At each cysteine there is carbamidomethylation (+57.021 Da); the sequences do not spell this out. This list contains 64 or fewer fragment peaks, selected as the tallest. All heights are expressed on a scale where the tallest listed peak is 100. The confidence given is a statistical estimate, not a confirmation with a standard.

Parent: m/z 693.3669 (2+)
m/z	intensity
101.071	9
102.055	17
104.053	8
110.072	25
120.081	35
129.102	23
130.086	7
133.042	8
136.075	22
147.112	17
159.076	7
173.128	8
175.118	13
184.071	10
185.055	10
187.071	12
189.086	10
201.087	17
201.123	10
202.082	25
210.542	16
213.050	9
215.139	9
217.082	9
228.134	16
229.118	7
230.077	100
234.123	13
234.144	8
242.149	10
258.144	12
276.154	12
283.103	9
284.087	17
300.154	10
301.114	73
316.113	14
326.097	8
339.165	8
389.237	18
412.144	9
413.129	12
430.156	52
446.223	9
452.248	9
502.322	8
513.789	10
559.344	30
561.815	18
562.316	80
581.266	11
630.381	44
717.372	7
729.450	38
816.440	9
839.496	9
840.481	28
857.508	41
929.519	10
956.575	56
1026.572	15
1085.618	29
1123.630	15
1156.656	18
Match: NDAEVQVAGLLEK, probability 99%
Chemical formula: C59H100N16O22
Calculated mass: 1384.7198 Da
Intensity explained: 67%
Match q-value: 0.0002
Protein match: Major antigen-like (LOC116302483, A0A6P8IMP2)
Position in protein: 813-825
Order not fixed by the main ion series: N1-D2
Labelled peaks: 147.112: y_1, 276.154: y_2, 389.237: y_3, 502.322: y_4, 559.344: y_5, 630.381: y_6, 729.450: y_7, 857.508: y_8, 956.575: y_9, 1085.618: y_10, 1156.656: y_11, 230.077: b_2, 301.114: b_3, 430.156: b_4, 129.102: y_1-H2O, 130.086: y_1-NH3, 258.144: y_2-H2O, 839.496: y_8-H2O, 840.481: y_8-NH3, 213.050: b_2-NH3, 283.103: b_3-H2O, 284.087: b_3-NH3, 412.144: b_4-H2O, 413.129: b_4-NH3, 202.082: a_2, 159.076: internal DA-CO, 187.071: internal DA, 201.087: internal AE, 201.123: internal EV-CO, 228.134: internal VQ, 229.118: internal EV, 242.149: internal AGL, 300.154: internal AEV, 316.113: internal DAE, 101.071: immonium Q, 102.055: immonium E

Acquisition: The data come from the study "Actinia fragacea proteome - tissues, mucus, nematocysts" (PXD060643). Species: Actinia fragacea. enzyme=trypsin. Mass spectrometer used: Q Exactive HF.